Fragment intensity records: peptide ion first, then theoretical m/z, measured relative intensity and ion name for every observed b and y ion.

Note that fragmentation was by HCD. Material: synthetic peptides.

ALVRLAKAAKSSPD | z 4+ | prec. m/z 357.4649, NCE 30
[
134.045:43% (y1)
185.128:24% (b2)
231.098:100% (y2)
318.130:6% (y3)
376.761:13% (b7 2+)
399.587:7% (b12 3+)
414.910:35% (y12 3+)
440.298:40% (b4)
452.605:31% (y13 3+)
533.257:16% (y5)
553.382:42% (b5)
555.361:7% (b11 2+)
604.294:25% (y6)
621.862:8% (y12 2+)
624.419:6% (b6)
675.331:34% (y7)
823.551:8% (b8)
]

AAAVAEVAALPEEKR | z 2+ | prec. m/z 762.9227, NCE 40
[
143.081:56% (b2)
175.119:40% (y1)
214.119:100% (b3)
303.214:39% (y2)
313.187:30% (b4)
384.224:11% (b5)
432.257:14% (y3)
457.259:1% (y8 2+)
513.267:11% (b6)
561.299:2% (y4)
612.335:3% (b7)
658.352:41% (y5)
683.372:2% (b8)
754.409:4% (b9)
771.436:14% (y6)
842.473:24% (y7)
913.510:44% (y8)
1012.579:25% (y9)
1141.621:19% (y10)
1212.658:30% (y11)
1311.727:3% (y12)
1382.764:1% (y13)
]

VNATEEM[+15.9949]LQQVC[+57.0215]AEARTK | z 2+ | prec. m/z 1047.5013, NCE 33
[
214.119:29% (b2)
285.156:27% (b3)
404.262:9% (y3)
475.299:44% (y4)
604.341:13% (y5)
675.378:28% (y6)
790.382:8% (y13 2+)
835.409:100% (y7)
904.408:8% (b8)
934.477:73% (y8)
1062.536:71% (y9)
1190.595:60% (y10)
1303.679:39% (y11)
1450.714:12% (y12)
]

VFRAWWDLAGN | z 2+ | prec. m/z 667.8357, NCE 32
[
133.061:59% (y1)
190.082:52% (y2)
247.144:2% (b2)
261.119:20% (y3)
330.684:1% (b5 2+)
374.203:4% (y4)
403.245:9% (b3)
423.724:2% (b6 2+)
474.282:7% (b4)
481.238:16% (b7 2+)
489.230:1% (y5)
537.780:4% (b8 2+)
573.298:1% (b9 2+)
601.809:1% (b10 2+)
660.362:18% (b5)
675.310:1% (y6)
846.441:15% (b6)
961.468:100% (b7)
1074.552:36% (b8)
1088.527:3% (y9)
1145.589:42% (b9)
1202.611:21% (b10)
1235.596:1% (y10)
]

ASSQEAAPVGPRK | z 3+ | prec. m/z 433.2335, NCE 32
[
147.113:13% (y1)
159.076:38% (b2)
327.208:69% (y6 2+)
362.727:12% (y7 2+)
398.245:14% (y8 2+)
400.267:10% (y3)
457.288:51% (y4)
462.767:32% (y9 2+)
526.796:13% (y10 2+)
556.357:18% (y5)
570.312:30% (y11 2+)
613.828:23% (y12 2+)
653.409:100% (y6)
724.446:17% (y7)
795.484:23% (y8)
924.526:15% (y9)
]